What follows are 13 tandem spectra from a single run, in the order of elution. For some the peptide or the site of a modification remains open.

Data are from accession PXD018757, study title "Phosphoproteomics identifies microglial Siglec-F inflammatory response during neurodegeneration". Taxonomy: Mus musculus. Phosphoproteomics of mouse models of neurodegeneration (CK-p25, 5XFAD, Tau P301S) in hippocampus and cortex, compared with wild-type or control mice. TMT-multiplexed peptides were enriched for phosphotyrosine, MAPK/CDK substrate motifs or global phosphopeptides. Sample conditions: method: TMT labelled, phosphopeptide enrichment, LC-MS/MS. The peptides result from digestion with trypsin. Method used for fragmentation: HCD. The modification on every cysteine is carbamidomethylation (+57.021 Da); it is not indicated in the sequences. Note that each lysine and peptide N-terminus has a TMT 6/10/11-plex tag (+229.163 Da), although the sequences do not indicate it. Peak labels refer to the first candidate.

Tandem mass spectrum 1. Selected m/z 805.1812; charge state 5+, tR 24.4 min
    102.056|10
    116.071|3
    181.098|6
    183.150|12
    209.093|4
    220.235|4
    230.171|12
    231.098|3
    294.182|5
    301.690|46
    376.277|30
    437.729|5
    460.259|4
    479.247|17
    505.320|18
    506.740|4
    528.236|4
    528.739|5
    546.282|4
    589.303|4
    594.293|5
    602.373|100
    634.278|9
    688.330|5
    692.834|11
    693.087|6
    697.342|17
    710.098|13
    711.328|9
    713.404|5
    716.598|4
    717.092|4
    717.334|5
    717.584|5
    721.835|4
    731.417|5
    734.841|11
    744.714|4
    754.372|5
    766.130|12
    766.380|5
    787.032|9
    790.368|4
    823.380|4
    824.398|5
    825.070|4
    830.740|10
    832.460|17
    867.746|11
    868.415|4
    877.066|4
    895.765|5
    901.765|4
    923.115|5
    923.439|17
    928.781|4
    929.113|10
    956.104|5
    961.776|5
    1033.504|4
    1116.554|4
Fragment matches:
376.277  y1 +K
505.320  y2 +E
602.373  y3 +P
301.690  y3^2
731.417  y4 +E
832.460  y5 +T
460.259  b2 +TE
589.303  b3 +E
437.729  b5^2 +ER
528.236  b6^2 +T[Phospho]
634.278  b8^2 +PN[Deamidated]
713.404  y4-H2O
479.247  b6-H3PO4^2
711.328  b10-H3PO4^2
231.098  int ET
102.056  Imm-E
230.171  intact tag
528.739  b6^2 13C
ID: TEEERT[Phospho]PN[Deamidated]HDGGKHT[Phospho]EPNETTPLTEPEK
Probability: 75%
Alternative assignments: TEEERT[Phospho]PNHDGGKHTEPNETT[Phospho]PLTEPEK as its M+1 isotope (5%)

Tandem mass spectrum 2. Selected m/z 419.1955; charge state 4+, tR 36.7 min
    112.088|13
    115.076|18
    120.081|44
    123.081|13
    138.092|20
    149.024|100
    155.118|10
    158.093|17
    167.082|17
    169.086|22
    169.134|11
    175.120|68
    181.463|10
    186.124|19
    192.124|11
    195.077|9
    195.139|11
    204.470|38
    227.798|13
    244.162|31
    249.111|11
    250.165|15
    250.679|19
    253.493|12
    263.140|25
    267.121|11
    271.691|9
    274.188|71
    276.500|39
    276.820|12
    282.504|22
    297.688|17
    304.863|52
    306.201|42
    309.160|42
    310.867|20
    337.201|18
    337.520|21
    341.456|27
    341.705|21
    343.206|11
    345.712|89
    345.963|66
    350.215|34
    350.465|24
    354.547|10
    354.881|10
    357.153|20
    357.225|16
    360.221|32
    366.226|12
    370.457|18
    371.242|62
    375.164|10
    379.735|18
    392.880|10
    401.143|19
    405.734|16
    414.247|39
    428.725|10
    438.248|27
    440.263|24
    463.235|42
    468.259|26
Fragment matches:
175.120  y1 +R
274.188  y2 +V
371.242  y3 +P
186.124  y3^2
271.691  b2^2 +RR
181.463  b2^3
428.725  b4^2 +S[Phospho]F
158.093  y1-NH3
440.263  y4-H3PO4
306.201  b3-H3PO4^2
379.735  b4-H3PO4^2
463.235  b5-H3PO4^2
112.088  Imm-R-NH3
120.081  Imm-F
ID: RRS[Phospho]FS[Phospho]IS[Phospho]PVR
Probability: 98%
Precursor error: +4.4 ppm

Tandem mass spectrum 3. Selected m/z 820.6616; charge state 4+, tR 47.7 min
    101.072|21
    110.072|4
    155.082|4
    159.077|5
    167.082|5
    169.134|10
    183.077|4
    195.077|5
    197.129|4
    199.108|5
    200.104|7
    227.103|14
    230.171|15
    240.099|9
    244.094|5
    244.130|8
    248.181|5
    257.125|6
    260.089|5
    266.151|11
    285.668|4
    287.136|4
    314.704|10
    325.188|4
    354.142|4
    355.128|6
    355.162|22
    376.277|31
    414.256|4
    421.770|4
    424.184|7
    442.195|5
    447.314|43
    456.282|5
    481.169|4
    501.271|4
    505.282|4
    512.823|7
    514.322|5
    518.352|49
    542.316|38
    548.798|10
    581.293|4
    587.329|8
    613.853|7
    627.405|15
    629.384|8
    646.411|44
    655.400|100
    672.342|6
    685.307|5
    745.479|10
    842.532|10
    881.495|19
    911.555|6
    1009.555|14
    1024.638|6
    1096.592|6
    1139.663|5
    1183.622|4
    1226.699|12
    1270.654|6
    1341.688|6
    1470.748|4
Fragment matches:
376.277  y1 +K
646.411  y4 +VNG
655.400  b4
629.384  y4-NH3
627.405  a4
101.072  Imm-Q
230.171  intact tag
ID: SIPQPDGEVMVTLEPCEGAETYVNGK as its M+1 isotope
Probability: 30%

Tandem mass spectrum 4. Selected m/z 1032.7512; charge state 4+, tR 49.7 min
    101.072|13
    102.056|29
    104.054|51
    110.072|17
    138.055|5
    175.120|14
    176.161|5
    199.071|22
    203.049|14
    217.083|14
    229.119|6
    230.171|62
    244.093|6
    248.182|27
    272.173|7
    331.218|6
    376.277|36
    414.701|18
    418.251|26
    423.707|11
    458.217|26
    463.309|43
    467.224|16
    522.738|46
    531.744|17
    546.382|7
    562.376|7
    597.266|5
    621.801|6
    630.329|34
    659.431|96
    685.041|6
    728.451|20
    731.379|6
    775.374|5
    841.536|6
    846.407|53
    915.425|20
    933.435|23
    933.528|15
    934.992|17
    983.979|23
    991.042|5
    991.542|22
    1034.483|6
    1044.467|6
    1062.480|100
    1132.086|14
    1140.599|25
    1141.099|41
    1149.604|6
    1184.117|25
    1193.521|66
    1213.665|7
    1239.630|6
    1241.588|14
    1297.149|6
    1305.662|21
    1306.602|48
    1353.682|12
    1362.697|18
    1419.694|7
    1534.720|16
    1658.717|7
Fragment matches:
376.277  y1 +K
463.309  y2 +S
562.376  y3 +V
659.431  y4 +P
775.374  y11^2
331.218  b1 +T
418.251  b2 +S
630.329  b4 +PD
731.379  b5 +T
846.407  b6 +D
933.435  b7 +S
1062.480  b8 +E
1193.521  b9 +M
1306.602  b10 +L
1419.694  b11 +I
1534.720  b12 +D
728.451  y5-H3PO4
841.536  y6-H3PO4
1213.665  y9-H3PO4
933.528  y13-H3PO4^2
991.042  y14-H3PO4^2
1140.599  y17-H3PO4^2
1184.117  y18-H3PO4^2
1305.662  y20-H3PO4^2
915.425  b7-H2O
1044.467  b8-H2O
1034.483  a8
199.071  int DT-H2O
217.083  int DT
229.119  int ID
244.093  int DQ
101.072  Imm-Q
102.056  Imm-E
104.054  Imm-M
110.072  Imm-H
230.171  intact tag
991.542  y14-H3PO4^2 13C
1141.099  y17-H3PO4^2 13C
ID: TSPDTDSEMLIDQSPSDDKGHTEENLS[Phospho]PVSK as its M+1 isotope
Probability: 99%

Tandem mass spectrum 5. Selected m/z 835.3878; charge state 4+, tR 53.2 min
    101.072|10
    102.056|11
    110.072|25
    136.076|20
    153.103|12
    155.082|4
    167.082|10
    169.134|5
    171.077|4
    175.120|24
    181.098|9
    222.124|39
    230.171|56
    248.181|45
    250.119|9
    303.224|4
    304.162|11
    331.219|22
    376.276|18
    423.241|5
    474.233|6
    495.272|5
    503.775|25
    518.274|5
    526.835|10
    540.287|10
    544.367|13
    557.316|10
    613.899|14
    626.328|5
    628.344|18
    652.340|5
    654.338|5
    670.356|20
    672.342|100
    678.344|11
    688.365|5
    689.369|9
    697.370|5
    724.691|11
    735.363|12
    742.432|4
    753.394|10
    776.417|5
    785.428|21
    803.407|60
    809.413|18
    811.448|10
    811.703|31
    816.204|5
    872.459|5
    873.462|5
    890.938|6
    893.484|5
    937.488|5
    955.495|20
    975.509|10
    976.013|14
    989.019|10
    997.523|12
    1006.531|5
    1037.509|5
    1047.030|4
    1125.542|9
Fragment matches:
175.120  y1 +R
304.162  y2 +E
331.219  b1 +T
557.316  b3 +PE
672.342  b4 +D
785.428  b5 +I
872.459  b6 +S
474.233  y4-H3PO4
670.356  y6-H3PO4
654.338  b4-H2O
955.495  b7-H3PO4
303.224  a1
742.432  int PEGTK
101.072  Imm-Q
102.056  Imm-E
230.171  intact tag
873.462  b6 13C
ID: TPEDIST[Phospho]PPEGTKPCLQT[Phospho]PVTS[Phospho]ER
Probability: 45%
Alternative assignments: TPEDIST[Phospho]PPEGTKPCLQT[Phospho]PVT[Phospho]SER (20%); TPEDISTPPEGT[Phospho]KPCLQT[Phospho]PVTS[Phospho]ER (5%); TPEDIST[Phospho]PPEGT[Phospho]KPCLQT[Phospho]PVTSER (5%)
The fragments leave the site open.

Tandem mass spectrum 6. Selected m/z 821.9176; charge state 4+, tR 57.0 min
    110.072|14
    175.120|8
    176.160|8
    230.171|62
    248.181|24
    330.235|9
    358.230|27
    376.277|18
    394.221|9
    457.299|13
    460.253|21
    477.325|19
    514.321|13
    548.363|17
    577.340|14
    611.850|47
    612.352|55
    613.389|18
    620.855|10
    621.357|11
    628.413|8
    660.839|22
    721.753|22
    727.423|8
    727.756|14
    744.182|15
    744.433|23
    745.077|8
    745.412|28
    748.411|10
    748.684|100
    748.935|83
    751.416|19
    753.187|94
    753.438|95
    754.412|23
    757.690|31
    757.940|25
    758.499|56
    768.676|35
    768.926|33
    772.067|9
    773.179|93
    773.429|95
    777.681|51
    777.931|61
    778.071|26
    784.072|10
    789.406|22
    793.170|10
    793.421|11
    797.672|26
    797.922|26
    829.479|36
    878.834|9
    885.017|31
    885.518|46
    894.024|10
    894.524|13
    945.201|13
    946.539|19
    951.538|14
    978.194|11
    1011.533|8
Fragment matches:
376.277  y1 +K
477.325  y2 +T
548.363  y3 +A
758.499  y5 +PL
358.230  b1 +Q
457.299  b2 +V
514.321  b3 +G
613.389  b4 +V
628.413  y8-H3PO4^2
885.017  y13-H3PO4^2
829.479  b6-H3PO4
577.340  b9-H3PO4^2
660.839  b10-H3PO4^2
330.235  a1
230.171  intact tag
885.518  y13-H3PO4^2 13C
ID: QVGVFS[Phospho]PARS[Phospho]PGTEEAKS[Phospho]PLATK
Probability: 95%
Precursor error: +4.5 ppm

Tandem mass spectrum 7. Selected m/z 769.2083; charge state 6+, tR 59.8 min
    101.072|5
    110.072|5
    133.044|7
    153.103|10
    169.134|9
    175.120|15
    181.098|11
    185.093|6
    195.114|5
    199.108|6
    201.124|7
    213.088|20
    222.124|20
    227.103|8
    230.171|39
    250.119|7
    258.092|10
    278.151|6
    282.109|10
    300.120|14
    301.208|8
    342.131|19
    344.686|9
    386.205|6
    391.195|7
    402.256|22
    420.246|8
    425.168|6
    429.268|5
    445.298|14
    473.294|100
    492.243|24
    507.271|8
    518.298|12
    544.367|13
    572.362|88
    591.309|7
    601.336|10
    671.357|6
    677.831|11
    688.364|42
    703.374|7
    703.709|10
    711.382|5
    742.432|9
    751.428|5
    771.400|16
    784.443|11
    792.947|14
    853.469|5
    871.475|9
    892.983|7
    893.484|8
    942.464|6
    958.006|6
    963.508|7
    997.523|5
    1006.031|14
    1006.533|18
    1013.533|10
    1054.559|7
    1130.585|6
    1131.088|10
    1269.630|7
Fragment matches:
175.120  y1 +R
391.195  y3 +SE
492.243  y4 +T
591.309  y5 +V
688.364  y6 +P
344.686  y6^2
301.208  b1 +A
402.256  b2 +T
473.294  b3 +A
572.362  b4 +V
784.443  b6 +PD
871.475  b7 +S
751.428  b10^2 +LCK
771.400  y7-H3PO4
386.205  y7-H3PO4^2
1269.630  y11-H3PO4
892.983  y14-H3PO4^2
1006.031  y16-H3PO4^2
1054.559  y17-H3PO4^2
853.469  b7-H2O
792.947  b11-H3PO4^2
963.508  b14-H3PO4^2
445.298  a3
544.367  a4
185.093  int PD-CO
195.114  int PP
199.108  int PE-CO
201.124  int SL
213.088  int PD
227.103  int PE
258.092  int PC
282.109  int PDS-H2O
300.120  int PDS
342.131  int PED
518.298  int CK
742.432  int PEGTK
101.072  Imm-Q
133.044  Imm-C(cam)
230.171  intact tag
893.484  y14-H3PO4^2 13C
1006.533  y16-H3PO4^2 13C
ID: ATAVPDSLCKT[Phospho]PEDIST[Phospho]PPEGTKPCLQT[Phospho]PVTSER
Probability: 75%
Alternative assignments: ATAVPDSLCKT[Phospho]PEDIS[Phospho]TPPEGTKPCLQT[Phospho]PVTSER (20%)
The fragments leave the site open.

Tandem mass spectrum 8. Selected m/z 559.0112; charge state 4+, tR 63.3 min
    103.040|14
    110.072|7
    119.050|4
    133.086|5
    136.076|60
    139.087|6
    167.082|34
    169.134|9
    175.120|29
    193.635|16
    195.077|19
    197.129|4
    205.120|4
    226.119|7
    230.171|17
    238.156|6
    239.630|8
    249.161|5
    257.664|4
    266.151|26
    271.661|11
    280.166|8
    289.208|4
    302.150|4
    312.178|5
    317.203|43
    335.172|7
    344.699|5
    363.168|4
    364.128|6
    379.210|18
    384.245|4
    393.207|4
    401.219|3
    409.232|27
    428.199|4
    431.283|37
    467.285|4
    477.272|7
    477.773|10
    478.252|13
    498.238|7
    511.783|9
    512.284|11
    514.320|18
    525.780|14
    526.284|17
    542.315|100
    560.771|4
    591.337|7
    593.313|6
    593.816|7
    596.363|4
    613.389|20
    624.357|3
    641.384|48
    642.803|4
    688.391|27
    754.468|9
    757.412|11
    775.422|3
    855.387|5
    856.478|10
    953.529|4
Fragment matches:
175.120  y1 +R
312.178  y2 +H
409.232  y3 +P
205.120  y3^2
317.203  b1 +S
542.315  b3 +PQ
641.384  b4 +V
754.468  b5 +L
478.252  y4-H3PO4
239.630  y4-H3PO4^2
591.337  y5-H3PO4
688.391  y6-H3PO4
344.699  y6-H3PO4^2
855.387  y7-H3PO4
428.199  y7-H3PO4^2
624.357  b4-NH3
289.208  a1
514.320  a3
613.389  a4
169.134  int PV-CO
197.129  int PV
226.119  int PQ
364.128  int S[Phospho]PV
110.072  Imm-H
136.076  Imm-Y
230.171  intact tag
ID: SPQVLYS[Phospho]PVS[Phospho]PLS[Phospho]PHR
Probability: 80%
Alternative assignments: SPQVLY[Phospho]SPVS[Phospho]PLS[Phospho]PHR (20%)
The fragments leave the site open.

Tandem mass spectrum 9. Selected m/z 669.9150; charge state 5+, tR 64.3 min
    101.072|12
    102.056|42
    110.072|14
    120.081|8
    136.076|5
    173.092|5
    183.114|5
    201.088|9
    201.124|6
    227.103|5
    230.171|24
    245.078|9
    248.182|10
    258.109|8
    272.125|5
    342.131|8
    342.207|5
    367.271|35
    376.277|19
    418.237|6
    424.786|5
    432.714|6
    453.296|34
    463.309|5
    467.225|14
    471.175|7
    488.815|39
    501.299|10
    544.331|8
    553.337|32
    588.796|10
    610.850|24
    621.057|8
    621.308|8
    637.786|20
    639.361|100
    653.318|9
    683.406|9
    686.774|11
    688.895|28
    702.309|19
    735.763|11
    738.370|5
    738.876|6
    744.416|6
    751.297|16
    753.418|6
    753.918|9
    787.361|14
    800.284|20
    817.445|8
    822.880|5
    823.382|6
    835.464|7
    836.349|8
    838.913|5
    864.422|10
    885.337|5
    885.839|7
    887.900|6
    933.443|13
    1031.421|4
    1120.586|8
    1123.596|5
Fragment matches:
376.277  y1 +K
367.271  y2^2 +K
424.786  y3^2 +D
453.296  y4^2 +G
488.815  y5^2 +A
553.337  y6^2 +E
610.850  y7^2 +D
639.361  y8^2 +G
688.895  y9^2 +V
753.418  y10^2 +E
817.445  y12^2 +GA
501.299  b2 +RD
735.763  b9^2
800.284  b10^2 +E
885.337  b12^2 +LG
544.331  y6-H2O^2
744.416  y10-H2O^2
683.406  b4-H3PO4
342.207  b4-H3PO4^2
864.422  b5-H3PO4
432.714  b5-H3PO4^2
1031.421  b6-H3PO4
686.774  b9-H3PO4^2
751.297  b10-H3PO4^2
836.349  b12-H3PO4^2
173.092  int AE-CO
201.088  int AE
227.103  int PE
245.078  int ED
258.109  int GAE
272.125  int VGD
342.131  int PED
471.175  int PEDE
102.056  Imm-E
230.171  intact tag
753.918  y10^2 13C
885.839  b12^2 13C
ID: RDS[Phospho]LT[Phospho]S[Phospho]PEDELGAEVGDEAGDKK
Probability: 90%
Precursor error: +9.4 ppm

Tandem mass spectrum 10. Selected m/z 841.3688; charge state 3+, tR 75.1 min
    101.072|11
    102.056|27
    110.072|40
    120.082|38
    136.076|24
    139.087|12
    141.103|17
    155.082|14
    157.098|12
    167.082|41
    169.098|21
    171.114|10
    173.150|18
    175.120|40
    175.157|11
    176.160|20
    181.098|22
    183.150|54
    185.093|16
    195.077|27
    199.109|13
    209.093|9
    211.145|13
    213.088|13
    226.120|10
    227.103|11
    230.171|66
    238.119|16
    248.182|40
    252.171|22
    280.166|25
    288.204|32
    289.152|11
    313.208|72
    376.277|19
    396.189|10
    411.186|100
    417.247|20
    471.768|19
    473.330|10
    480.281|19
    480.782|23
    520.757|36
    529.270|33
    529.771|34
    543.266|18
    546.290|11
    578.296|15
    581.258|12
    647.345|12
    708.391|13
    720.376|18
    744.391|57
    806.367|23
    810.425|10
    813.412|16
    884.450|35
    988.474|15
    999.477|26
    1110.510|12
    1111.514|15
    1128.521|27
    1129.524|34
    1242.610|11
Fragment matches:
175.120  y1 +R
288.204  y2 +L
417.247  y3 +E
546.290  y4 +E
744.391  y6 +PT
411.186  b1 +T[Phospho]
806.367  b5
813.412  y7-H3PO4
884.450  y8-H3PO4
999.477  y9-H3PO4
1128.521  y10-H3PO4
708.391  b5-H3PO4
988.474  b7-H3PO4
396.189  int PPSN
102.056  Imm-E
230.171  intact tag
1129.524  y10-H3PO4 13C
ID: T[Phospho]PPSNLS[Phospho]PIEDAS[Phospho]PTEELR
Probability: 98%
Precursor error: +8.5 ppm

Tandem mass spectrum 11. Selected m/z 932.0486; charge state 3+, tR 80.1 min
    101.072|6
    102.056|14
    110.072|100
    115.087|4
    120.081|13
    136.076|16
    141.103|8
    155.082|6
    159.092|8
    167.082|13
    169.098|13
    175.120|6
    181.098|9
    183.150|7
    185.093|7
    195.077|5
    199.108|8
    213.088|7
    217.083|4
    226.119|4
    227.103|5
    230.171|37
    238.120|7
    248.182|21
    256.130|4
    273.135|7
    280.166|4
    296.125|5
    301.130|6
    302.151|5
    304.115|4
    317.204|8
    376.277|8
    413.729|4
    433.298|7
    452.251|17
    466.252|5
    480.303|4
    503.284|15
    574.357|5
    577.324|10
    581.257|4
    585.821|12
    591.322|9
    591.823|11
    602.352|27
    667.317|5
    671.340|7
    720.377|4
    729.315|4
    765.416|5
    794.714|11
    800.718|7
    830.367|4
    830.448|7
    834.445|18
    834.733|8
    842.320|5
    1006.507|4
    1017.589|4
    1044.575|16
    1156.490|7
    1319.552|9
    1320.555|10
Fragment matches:
317.204  b1 +S
503.284  b2 +W
602.352  b3 +V
765.416  b4 +Y
102.056  y1-H2O
217.083  y2-H2O
304.115  y3-H2O
834.445  b5-H3PO4
1044.575  b7-H3PO4
591.322  b8-H3PO4^2
574.357  a3
110.072  Imm-H
136.076  Imm-Y
159.092  Imm-W
230.171  intact tag
591.823  b8-H3PO4^2 13C
ID: SWVYS[Phospho]PLHY[Phospho]SARPAS[Phospho]DGESDT
Probability: 15%
Alternative assignments: SWVYS[Phospho]PLHY[Phospho]S[Phospho]ARPASDGESDT (15%); SWVYS[Phospho]PLHYS[Phospho]ARPAS[Phospho]DGESDT (10%)
The fragments leave the site open.

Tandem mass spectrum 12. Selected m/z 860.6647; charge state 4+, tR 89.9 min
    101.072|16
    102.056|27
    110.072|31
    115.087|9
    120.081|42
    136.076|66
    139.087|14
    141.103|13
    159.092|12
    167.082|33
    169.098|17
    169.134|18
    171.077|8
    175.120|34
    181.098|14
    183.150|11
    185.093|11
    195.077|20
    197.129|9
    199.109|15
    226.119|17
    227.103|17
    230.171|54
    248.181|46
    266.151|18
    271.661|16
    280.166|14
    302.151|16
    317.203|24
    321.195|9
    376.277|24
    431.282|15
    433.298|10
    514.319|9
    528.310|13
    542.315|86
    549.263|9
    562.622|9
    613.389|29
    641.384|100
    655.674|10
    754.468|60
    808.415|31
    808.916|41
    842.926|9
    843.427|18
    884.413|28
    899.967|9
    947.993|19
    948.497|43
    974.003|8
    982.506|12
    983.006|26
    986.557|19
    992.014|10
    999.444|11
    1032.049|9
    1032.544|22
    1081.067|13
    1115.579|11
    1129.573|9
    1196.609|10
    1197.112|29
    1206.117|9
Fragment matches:
175.120  y1 +R
549.263  y5
884.413  y8 +TSF
999.444  y9 +D
808.415  y14^2
317.203  b1 +S
542.315  b3 +PQ
641.384  b4 +V
754.468  b5 +L
842.926  y15-H3PO4^2
947.993  y17-H3PO4^2
986.557  b7-H3PO4
514.319  a3
613.389  a4
169.134  int PV-CO
197.129  int PV
226.119  int PQ
101.072  Imm-Q
102.056  Imm-E
110.072  Imm-H
120.081  Imm-F
136.076  Imm-Y
230.171  intact tag
808.916  y14^2 13C
843.427  y15-H3PO4^2 13C
ID: SPQVLYS[Phospho]PVS[Phospho]PLS[Phospho]PHRLLDTSFASSER
Probability: 90%
Precursor error: +12.5 ppm

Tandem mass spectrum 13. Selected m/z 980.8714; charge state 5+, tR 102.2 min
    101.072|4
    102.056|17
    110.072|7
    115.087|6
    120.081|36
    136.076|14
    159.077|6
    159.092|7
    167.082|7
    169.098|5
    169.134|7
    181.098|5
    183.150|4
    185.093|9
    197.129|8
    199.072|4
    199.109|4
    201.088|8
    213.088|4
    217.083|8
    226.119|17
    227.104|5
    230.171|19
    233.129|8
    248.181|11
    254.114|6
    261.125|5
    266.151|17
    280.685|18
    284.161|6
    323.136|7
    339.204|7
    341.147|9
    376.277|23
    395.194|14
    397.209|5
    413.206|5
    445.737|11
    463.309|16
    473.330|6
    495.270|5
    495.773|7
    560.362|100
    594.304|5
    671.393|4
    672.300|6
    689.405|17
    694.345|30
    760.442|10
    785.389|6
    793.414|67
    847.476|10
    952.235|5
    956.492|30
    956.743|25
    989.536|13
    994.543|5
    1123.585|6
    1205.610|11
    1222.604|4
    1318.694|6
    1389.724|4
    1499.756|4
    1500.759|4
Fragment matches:
376.277  y1 +K
463.309  y2 +S
560.362  y3 +P
280.685  y3^2
689.405  y4 +E
760.442  y5 +A
847.476  y6 +S
994.543  y7 +F
1499.756  y12
694.345  b4
793.414  b5 +V
989.536  b7 +PV
1205.610  b9 +SE
1318.694  b10 +L
1389.724  b11 +A
671.393  y4-H2O
1500.759  b12-H2O
159.077  int SA
167.082  int PS-H2O
169.134  int VP-CO
185.093  int PS
197.129  int VP
199.072  int SE-H2O
199.109  int EP-CO
201.088  int AE
213.088  int DP
217.083  int SE
226.119  int PQ
227.104  int EP
233.129  int PY-CO
261.125  int PY
266.151  int PVS-H2O
284.161  int PVS
339.204  int PQI
341.147  int DPQ
413.206  int PVSE
101.072  Imm-Q
102.056  Imm-E
120.081  Imm-F
136.076  Imm-Y
230.171  intact tag
ID: FAMDVPVSELAETDENSDPQIIS[Phospho]PYENVPSSSFFSAEPSK as its M+1 isotope
Probability: 45%
Alternative assignments: FAMDVPVSELAETDENS[Phospho]DPQIISPYENVPSSSFFSAEPSK as its M+1 isotope (10%); FAMDVPVSELAETDENSDPQIISPY[Phospho]ENVPSSSFFSAEPSK as its M+1 isotope (10%); FAMDVPVSELAET[Phospho]DENSDPQIISPYENVPSSSFFSAEPSK as its M+1 isotope (10%)
The fragments leave the site open.